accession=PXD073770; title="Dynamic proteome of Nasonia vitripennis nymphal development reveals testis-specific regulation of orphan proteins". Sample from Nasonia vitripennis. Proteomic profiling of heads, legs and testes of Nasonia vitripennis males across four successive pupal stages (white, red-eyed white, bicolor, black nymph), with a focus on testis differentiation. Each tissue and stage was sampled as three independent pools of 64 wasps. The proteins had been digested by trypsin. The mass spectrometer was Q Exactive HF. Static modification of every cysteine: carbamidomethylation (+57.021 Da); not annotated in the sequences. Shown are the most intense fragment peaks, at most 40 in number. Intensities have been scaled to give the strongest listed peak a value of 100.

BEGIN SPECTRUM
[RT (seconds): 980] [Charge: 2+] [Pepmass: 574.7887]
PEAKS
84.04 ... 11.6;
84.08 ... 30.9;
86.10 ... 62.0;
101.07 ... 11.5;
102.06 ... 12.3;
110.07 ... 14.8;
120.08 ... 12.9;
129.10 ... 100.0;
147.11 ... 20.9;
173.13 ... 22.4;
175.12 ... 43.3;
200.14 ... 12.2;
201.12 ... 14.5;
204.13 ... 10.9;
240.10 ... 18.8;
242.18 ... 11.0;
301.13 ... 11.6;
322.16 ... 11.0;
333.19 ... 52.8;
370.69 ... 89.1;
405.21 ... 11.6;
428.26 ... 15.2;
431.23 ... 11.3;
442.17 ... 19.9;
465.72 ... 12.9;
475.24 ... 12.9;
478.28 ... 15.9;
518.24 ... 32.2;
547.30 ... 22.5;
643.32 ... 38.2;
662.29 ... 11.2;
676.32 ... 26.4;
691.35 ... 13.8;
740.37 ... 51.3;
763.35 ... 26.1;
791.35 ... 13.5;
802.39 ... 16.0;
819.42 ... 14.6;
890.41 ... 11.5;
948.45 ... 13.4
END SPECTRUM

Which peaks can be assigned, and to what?
  175.12 y1 +R
  691.35 y5
  819.42 y6 +Q
  948.45 y7 +E
  518.24 y8++ +S
  201.12 b2 +LS
  802.39 y6-NH3
  465.72 y7-H2O++
  173.13 a2
  84.04 Imm-E-H2O
  84.08 Imm-K-NH3
  86.10 Imm-L/I
  101.07 Imm-Q
  102.06 Imm-E

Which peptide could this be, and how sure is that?
* LSEQDCIKR (0.99)

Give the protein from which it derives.
Nucleoprotein TPR (A0A7M7PX75), residues 906 to 914; it is shared, with other genes numbering 3.

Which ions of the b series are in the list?
b2.

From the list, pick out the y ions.
y1, y5, y6, y7 and y8.

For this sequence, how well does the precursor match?
The theoretical value, m/z 574.7901, yields a relative error of -2.4 ppm.